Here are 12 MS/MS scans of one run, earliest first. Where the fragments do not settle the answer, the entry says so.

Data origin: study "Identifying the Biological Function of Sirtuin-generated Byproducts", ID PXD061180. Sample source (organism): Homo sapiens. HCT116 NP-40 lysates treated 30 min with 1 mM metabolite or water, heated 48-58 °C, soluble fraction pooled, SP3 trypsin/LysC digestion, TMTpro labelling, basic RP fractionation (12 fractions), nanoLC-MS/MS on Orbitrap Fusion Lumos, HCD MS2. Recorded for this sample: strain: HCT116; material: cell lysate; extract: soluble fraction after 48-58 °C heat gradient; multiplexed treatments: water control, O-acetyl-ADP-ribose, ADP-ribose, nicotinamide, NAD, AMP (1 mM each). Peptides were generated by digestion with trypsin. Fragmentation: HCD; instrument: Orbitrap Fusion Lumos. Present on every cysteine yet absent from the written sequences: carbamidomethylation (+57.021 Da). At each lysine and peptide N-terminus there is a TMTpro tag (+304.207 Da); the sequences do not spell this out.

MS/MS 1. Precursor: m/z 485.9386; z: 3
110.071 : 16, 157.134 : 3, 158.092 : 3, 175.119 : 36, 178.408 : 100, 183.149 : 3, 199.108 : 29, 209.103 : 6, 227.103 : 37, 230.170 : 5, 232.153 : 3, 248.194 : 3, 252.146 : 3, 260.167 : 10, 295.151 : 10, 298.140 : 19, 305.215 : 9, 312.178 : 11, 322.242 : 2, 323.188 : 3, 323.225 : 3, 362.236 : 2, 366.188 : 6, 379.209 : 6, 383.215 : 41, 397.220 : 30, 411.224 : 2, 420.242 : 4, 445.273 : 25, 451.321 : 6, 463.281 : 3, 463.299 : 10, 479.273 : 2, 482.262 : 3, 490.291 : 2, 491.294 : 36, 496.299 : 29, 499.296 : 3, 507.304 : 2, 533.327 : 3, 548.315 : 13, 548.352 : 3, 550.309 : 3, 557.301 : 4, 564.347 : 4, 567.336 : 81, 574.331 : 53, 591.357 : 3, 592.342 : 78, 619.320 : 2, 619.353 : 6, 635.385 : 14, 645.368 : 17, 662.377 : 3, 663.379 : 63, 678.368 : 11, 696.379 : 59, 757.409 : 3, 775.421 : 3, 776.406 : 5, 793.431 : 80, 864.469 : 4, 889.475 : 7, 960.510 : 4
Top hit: WTAPEAIAHR (confidence 0.99)
Annotation: 567.336 -> y5; 793.431 -> y7; 592.342 -> b2; 663.379 -> b3; 696.379 -> y6; 574.331 -> b2-H2O; 383.215 -> y3; 227.103 -> internal PE; 491.294 -> b1; 175.119 -> y1; 397.220 -> y7 2+; 199.108 -> internal PE-CO; 496.299 -> y4; 298.140 -> internal APE; 645.368 -> b3-H2O; 110.071 -> imm. H; 635.385 -> a3; 678.368 -> y6-H2O; 312.178 -> y2; 295.151 -> y2-NH3; 463.299 -> a1; 305.215 -> whole tag; 889.475 -> b5; 209.103 -> internal AH; 366.188 -> y3-NH3; 776.406 -> y7-NH3; 864.469 -> y8; 960.510 -> b6; 564.347 -> a2; 158.092 -> y1-NH3; 775.421 -> y7-H2O; 550.309 -> y5-NH3; 482.262 -> internal PEAIA; 479.273 -> y4-NH3; 411.224 -> internal PEAI; 619.320 -> internal PEAIAH

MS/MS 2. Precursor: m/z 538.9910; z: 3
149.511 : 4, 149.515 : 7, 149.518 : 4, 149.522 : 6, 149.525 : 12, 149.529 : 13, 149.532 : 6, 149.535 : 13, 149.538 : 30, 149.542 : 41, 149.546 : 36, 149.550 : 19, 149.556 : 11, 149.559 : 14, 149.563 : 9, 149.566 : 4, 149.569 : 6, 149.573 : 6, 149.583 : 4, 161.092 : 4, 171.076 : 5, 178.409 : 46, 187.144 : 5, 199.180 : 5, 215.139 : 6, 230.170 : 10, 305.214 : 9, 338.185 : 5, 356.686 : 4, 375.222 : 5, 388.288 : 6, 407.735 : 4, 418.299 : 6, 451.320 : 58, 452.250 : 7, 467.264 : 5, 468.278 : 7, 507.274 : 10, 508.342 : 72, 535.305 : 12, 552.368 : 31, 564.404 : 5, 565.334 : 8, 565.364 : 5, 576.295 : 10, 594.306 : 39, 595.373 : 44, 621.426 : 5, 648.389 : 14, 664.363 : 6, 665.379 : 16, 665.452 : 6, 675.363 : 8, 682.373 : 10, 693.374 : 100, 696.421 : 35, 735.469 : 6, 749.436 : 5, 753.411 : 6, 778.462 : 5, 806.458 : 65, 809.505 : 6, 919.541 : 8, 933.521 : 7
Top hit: SDSVLLTSGK (confidence 0.99)
Annotation: 693.374 -> b4; 508.342 -> y2; 806.458 -> b5; 451.320 -> y1; 595.373 -> y3; 594.306 -> b3; 696.421 -> y4; 665.379 -> a4; 576.295 -> b3-H2O; 507.274 -> b2; 305.214 -> whole tag; 675.363 -> b4-H2O; 919.541 -> b6; 809.505 -> y5; 215.139 -> internal LT; 187.144 -> internal LT-CO; 778.462 -> a5

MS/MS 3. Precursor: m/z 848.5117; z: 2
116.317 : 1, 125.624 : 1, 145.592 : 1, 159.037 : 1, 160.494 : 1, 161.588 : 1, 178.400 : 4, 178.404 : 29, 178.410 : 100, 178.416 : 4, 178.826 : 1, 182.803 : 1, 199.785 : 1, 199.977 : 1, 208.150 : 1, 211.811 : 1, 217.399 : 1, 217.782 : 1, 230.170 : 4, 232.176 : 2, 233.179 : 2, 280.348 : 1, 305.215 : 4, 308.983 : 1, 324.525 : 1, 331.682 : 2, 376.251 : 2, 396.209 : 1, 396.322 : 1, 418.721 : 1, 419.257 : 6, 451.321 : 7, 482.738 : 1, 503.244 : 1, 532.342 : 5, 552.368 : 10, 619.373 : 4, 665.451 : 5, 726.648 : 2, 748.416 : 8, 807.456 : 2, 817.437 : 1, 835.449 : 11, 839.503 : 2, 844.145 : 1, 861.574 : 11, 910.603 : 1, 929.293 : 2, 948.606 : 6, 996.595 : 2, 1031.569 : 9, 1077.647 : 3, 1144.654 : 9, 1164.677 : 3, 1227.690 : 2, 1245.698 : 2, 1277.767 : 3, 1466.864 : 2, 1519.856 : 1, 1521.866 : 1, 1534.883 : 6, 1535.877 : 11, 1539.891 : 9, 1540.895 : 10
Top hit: NLSESPVITK (confidence 0.99)
Annotation: 861.574 -> y5; 835.449 -> b5; 552.368 -> y2; 1031.569 -> b7; 1144.654 -> b8; 748.416 -> b4; 451.321 -> y1; 419.257 -> b1; 948.606 -> y6; 665.451 -> y3; 532.342 -> b2; 619.373 -> b3; 305.215 -> whole tag; 1077.647 -> y7; 1277.767 -> y9; 1164.677 -> y8; 1245.698 -> b9; 839.503 -> parent-H2O 2+; 807.456 -> a5; 1227.690 -> b9-H2O; 817.437 -> b5-H2O

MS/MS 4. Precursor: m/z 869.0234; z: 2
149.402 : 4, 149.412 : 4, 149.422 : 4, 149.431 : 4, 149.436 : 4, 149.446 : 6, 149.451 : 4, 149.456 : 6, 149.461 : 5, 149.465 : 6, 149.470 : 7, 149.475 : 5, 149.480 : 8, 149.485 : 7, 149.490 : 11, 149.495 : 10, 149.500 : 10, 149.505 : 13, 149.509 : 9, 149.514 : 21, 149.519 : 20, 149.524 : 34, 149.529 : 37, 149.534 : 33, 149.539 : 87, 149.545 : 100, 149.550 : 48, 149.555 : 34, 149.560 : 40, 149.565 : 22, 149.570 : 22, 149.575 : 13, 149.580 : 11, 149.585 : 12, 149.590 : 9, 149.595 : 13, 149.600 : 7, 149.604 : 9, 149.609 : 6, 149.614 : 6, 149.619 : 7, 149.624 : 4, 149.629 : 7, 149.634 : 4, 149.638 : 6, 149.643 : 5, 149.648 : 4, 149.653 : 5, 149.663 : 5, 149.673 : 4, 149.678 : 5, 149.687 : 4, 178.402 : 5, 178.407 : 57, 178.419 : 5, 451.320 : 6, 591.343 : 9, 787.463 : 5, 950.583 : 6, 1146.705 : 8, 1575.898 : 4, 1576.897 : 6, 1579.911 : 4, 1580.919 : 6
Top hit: GTQPVGSLELK (confidence 0.90)
Annotation: 591.343 -> b3; 1146.705 -> y8; 451.320 -> y1; 950.583 -> y6; 787.463 -> b5

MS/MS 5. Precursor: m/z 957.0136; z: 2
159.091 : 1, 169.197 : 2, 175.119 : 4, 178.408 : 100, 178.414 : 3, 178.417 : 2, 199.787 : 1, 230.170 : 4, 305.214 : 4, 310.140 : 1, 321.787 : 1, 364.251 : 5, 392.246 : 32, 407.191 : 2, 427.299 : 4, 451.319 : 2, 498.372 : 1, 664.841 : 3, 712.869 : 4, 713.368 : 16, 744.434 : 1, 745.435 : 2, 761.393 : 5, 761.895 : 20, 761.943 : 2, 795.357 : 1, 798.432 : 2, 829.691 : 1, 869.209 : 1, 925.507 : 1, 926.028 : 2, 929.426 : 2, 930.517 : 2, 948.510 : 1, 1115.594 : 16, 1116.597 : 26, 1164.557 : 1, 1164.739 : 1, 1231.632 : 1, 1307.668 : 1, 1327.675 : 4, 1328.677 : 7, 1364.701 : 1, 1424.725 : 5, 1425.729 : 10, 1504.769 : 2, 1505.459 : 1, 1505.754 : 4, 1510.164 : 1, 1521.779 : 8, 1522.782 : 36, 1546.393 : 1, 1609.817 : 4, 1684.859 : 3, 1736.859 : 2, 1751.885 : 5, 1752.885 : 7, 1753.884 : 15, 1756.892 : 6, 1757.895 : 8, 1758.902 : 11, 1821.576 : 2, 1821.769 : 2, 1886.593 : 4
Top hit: SPPPDGQWGSQLLAR (confidence 0.99)
Annotation: 392.246 -> b1; 1115.594 -> y10; 1521.779 -> y14; 761.393 -> y14 2+; 1424.725 -> y13; 364.251 -> a1; 1327.675 -> y12; 712.869 -> y13 2+; 305.214 -> whole tag; 175.119 -> y1; 407.191 -> internal PPPD; 798.432 -> b5; 930.517 -> y8; 744.434 -> y7; 310.140 -> internal PPD; 159.091 -> imm. W

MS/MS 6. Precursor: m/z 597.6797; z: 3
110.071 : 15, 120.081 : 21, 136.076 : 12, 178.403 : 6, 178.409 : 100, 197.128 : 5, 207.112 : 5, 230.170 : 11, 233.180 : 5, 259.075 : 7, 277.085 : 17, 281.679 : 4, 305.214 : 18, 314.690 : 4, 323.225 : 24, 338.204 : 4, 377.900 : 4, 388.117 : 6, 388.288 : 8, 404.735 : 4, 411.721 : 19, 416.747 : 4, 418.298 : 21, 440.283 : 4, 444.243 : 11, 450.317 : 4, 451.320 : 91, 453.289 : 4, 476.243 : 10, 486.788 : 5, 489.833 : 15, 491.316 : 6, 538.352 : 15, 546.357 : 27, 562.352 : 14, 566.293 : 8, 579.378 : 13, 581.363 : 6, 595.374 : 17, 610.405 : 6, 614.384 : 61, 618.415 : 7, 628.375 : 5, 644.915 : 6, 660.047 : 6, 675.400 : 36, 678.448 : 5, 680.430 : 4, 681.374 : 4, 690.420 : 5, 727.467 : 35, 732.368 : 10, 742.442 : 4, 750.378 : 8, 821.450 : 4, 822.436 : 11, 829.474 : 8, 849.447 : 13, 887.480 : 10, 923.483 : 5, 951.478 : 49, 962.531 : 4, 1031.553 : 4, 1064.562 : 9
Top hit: LQEM[Oxidation]EILYK (confidence 0.99)
Annotation: 451.320 -> y1; 614.384 -> y2; 951.478 -> b5; 675.400 -> b3; 727.467 -> y3; 546.357 -> b2; 418.298 -> b1; 305.214 -> whole tag; 136.076 -> imm. Y; 822.436 -> b4; 887.480 -> b5-CH4SO; 1064.562 -> b6; 923.483 -> a5

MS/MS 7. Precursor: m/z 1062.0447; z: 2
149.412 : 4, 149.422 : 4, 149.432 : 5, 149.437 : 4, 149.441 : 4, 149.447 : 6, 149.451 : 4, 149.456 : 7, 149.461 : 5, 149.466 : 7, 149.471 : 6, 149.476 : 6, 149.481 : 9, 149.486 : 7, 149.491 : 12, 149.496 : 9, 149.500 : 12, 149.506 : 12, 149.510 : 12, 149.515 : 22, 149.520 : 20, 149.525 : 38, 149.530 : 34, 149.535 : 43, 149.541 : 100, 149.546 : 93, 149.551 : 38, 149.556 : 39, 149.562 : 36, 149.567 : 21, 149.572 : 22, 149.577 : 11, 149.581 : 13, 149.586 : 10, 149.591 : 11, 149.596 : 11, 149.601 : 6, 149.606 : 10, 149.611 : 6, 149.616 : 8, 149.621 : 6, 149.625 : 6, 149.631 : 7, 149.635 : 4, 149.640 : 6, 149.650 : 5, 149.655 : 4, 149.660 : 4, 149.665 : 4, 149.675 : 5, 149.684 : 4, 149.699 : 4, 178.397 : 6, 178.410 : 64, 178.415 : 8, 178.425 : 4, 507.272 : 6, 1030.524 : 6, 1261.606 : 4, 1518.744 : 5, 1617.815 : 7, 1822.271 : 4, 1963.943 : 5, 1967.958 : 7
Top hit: SDVASVNWSAPSQAFPR (confidence 0.60)
Annotation: 507.272 -> b2

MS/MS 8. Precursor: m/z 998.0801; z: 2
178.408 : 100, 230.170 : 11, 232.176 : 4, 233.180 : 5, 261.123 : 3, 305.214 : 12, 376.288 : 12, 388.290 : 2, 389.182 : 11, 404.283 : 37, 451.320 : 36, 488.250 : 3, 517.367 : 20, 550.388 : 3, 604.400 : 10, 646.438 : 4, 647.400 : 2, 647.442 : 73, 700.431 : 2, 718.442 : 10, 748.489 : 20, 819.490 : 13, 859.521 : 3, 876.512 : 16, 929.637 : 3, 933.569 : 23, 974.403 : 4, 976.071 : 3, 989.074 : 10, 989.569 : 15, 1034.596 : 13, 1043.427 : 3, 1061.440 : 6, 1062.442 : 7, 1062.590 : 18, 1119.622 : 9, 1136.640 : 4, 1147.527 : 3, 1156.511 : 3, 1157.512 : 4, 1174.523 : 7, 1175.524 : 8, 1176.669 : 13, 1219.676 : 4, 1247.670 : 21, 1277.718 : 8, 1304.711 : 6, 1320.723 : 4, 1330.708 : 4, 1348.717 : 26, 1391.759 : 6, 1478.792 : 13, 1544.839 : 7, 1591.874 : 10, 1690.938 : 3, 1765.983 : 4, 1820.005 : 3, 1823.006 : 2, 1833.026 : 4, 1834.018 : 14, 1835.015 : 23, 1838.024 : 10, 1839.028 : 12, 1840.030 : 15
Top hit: VLSNTGWGQTPVK (confidence 0.99)
Annotation: 647.442 -> y3; 404.283 -> b1; 451.320 -> y1; 1348.717 -> b10; 933.569 -> y6; 1247.670 -> b9; 748.489 -> y4; 517.367 -> b2; 1062.590 -> b7; 876.512 -> b6; 989.569 -> parent-NH3 2+; 1478.792 -> y11; 1176.669 -> y8; 1034.596 -> a7; 819.490 -> b5; 305.214 -> whole tag; 376.288 -> a1; 718.442 -> b4; 604.400 -> b3; 989.074 -> parent-H2O 2+; 1591.874 -> y12; 1119.622 -> b8; 1277.718 -> y9; 1544.839 -> b12; 1391.759 -> y10; 1320.723 -> a10; 1219.676 -> a9; 1330.708 -> b10-H2O; 859.521 -> y5-NH3; 550.388 -> y2; 700.431 -> b4-H2O

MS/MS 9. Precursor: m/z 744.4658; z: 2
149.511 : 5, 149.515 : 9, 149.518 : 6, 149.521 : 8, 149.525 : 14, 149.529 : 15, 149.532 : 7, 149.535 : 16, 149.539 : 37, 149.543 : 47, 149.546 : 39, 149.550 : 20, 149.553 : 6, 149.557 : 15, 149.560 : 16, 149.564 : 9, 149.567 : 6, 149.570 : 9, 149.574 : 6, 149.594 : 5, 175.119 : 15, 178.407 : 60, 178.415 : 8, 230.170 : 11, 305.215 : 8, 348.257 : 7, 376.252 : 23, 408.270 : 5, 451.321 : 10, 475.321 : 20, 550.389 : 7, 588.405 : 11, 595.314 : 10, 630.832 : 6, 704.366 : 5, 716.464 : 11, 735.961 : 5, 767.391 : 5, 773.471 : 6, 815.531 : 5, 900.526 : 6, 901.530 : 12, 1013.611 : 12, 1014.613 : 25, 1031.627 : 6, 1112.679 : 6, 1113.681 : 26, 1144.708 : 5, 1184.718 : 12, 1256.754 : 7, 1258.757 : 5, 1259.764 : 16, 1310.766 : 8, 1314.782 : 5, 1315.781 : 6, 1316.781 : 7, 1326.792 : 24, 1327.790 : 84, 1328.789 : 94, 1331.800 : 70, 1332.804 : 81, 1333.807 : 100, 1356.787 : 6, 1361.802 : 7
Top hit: AVIQVSQIVAR (confidence 0.90)
Annotation: 376.252 -> b1; 475.321 -> b2; 175.119 -> y1; 1013.611 -> y9; 588.405 -> b3; 716.464 -> b4; 305.215 -> whole tag; 348.257 -> a1; 1112.679 -> y10; 900.526 -> y8; 815.531 -> b5

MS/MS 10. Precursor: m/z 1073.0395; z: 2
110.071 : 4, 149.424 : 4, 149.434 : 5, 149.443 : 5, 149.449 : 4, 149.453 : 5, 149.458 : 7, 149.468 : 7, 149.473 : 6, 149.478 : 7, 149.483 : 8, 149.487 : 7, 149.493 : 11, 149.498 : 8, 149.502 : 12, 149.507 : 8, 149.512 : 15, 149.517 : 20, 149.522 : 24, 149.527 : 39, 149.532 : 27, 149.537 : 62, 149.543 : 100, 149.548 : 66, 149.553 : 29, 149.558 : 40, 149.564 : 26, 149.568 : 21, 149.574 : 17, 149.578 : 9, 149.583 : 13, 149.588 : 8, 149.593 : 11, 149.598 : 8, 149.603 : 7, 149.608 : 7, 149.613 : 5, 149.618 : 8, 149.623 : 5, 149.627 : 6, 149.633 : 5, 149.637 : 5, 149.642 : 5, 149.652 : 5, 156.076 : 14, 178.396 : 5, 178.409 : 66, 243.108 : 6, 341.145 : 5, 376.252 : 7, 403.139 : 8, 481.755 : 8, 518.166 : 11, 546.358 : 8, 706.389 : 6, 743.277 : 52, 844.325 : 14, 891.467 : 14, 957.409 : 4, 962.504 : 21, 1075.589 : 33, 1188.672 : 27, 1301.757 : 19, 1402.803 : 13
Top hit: AGLCGQALLLTPQDCSH (confidence 0.99)
Annotation: 743.277 -> y6; 1075.589 -> b8; 1188.672 -> b9; 962.504 -> b7; 1301.757 -> b10; 844.325 -> y7; 156.076 -> y1; 891.467 -> b6; 1402.803 -> b11; 518.166 -> y4; 403.139 -> y3; 546.358 -> b3; 376.252 -> b1; 706.389 -> b4; 243.108 -> y2; 341.145 -> internal PQD; 110.071 -> imm. H; 957.409 -> y8

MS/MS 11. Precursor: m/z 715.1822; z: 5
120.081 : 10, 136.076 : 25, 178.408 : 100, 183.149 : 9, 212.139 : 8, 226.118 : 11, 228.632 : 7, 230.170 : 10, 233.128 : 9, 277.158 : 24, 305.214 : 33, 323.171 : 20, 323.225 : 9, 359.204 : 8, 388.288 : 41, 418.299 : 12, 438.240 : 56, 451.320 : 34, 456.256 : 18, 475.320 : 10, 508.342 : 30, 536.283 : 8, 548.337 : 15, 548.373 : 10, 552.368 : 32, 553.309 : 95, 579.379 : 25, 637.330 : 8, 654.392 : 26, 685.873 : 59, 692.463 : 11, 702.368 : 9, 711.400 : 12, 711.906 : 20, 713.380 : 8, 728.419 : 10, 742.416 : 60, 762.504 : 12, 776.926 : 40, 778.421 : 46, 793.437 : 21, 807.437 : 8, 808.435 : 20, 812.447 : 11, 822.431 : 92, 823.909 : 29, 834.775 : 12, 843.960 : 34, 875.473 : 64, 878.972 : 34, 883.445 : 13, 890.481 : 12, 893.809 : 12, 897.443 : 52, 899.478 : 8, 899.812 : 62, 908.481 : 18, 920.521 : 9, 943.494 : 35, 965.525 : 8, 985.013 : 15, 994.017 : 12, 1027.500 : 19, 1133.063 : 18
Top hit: LGPWERPTELCLETYDKPPQPPPSR (confidence 0.99)
Annotation: 553.309 -> y5; 822.431 -> b11 2+; 875.473 -> y8; 899.812 -> b17 3+; 742.416 -> b10 2+; 685.873 -> b9 2+; 438.240 -> y8 2+; 778.421 -> y7; 943.494 -> b13 2+; 878.972 -> b12 2+; 843.960 -> y12 2+; 305.214 -> whole tag; 654.392 -> y9 2+; 136.076 -> imm. Y; 277.158 -> y5 2+; 793.437 -> y11 2+; 711.906 -> y10 2+; 323.171 -> internal PPQ; 456.256 -> y4; 908.481 -> y13 2+; 1133.063 -> b16 2+; 548.337 -> internal DK; 985.013 -> b14-H2O 2+; 994.017 -> b14 2+; 418.299 -> b1; 711.400 -> internal YDK; 226.118 -> internal PQ; 812.447 -> internal TYDK; 475.320 -> b2; 359.204 -> y3; 899.478 -> y13-H2O 2+; 536.283 -> y5-NH3; 228.632 -> y4 2+

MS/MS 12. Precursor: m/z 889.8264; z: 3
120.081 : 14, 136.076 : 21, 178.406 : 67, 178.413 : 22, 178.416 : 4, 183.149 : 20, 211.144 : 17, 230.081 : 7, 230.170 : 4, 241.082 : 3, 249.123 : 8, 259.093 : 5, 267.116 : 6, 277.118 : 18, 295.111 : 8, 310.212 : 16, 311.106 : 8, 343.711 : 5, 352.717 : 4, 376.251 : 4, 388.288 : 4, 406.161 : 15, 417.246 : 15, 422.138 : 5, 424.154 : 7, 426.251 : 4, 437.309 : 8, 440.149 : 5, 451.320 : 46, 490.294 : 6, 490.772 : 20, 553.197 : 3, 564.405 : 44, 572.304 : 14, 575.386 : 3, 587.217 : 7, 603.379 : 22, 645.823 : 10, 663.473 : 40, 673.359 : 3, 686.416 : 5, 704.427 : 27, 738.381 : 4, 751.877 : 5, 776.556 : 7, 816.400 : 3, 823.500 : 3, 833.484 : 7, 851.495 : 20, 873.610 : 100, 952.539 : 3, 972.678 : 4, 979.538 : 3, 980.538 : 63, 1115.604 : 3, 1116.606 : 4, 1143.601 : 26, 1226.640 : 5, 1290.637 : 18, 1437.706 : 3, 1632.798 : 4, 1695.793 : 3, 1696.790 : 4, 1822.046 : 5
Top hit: ANITFEYM[Oxidation]FEEVPIVIK (confidence 0.99)
Annotation: 873.610 -> y5; 980.538 -> b6; 451.320 -> y1; 564.405 -> y2; 663.473 -> y3; 704.427 -> b4; 1143.601 -> b7; 603.379 -> b3; 136.076 -> imm. Y; 851.495 -> b5; 183.149 -> internal PI-CO; 277.118 -> internal FE; 1290.637 -> b8; 211.144 -> internal PI; 310.212 -> internal VPI; 406.161 -> internal FEE; 120.081 -> imm. F; 249.123 -> internal TF; 437.309 -> y5 2+; 311.106 -> internal YM[Oxidation]; 295.111 -> internal M[Oxidation]F; 776.556 -> y4; 424.154 -> internal M[Oxidation]FE; 587.217 -> internal FEYM[Oxidation]; 833.484 -> b5-H2O; 490.294 -> b2; 267.116 -> internal M[Oxidation]F-CO; 259.093 -> internal EE; 1226.640 -> b8-CH4SO; 440.149 -> internal EYM[Oxidation]; 422.138 -> internal EYM[Oxidation]-H2O; 686.416 -> b4-H2O; 972.678 -> y6; 376.251 -> b1; 1696.790 -> b11 iso1; 1116.606 -> a7 iso1; 1115.604 -> a7; 1437.706 -> b9; 575.386 -> a3; 952.539 -> a6; 553.197 -> internal M[Oxidation]FEE; 1695.793 -> b11; 241.082 -> internal EE-H2O; 823.500 -> a5